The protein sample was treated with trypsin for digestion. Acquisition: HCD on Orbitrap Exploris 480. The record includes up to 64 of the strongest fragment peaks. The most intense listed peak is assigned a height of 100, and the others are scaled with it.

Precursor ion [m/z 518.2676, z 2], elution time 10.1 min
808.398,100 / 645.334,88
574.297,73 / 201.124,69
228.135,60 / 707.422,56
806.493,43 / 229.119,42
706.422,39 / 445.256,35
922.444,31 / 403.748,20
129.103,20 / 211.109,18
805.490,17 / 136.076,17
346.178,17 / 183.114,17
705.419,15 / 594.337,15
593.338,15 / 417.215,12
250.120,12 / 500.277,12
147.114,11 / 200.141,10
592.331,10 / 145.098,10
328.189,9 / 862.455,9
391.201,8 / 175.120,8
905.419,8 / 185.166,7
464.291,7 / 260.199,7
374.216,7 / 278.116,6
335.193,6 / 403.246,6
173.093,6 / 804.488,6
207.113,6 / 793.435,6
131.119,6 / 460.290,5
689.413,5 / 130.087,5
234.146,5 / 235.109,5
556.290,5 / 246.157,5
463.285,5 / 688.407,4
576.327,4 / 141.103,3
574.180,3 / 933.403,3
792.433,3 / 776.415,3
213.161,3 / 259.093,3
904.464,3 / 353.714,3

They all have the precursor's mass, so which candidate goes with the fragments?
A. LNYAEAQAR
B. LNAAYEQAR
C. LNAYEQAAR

Pick A, LNYAEAQAR.

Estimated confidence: 99%
Matched peaks: Y immonium 136.08, y1 175.12, a2 200.14, int. YA-28 207.11, b2-17 211.11, b2 228.14, int. YA 235.11, y2 246.16, int. NY-28 250.12, int. NY 278.12, y3 374.22, b3 391.20, y4 445.26, y5-18 556.29, y5 574.30, y6 645.33, y7 808.40, y8-17 905.42, y8 922.44
Probably mixed in: DLVLEKTSK, charge 2, m/z 516.80; its peaks: y1 147.11, b2 229.12, y2 234.15, b3 328.19, y3 335.19, y5 592.33, y6 705.42, y7 804.49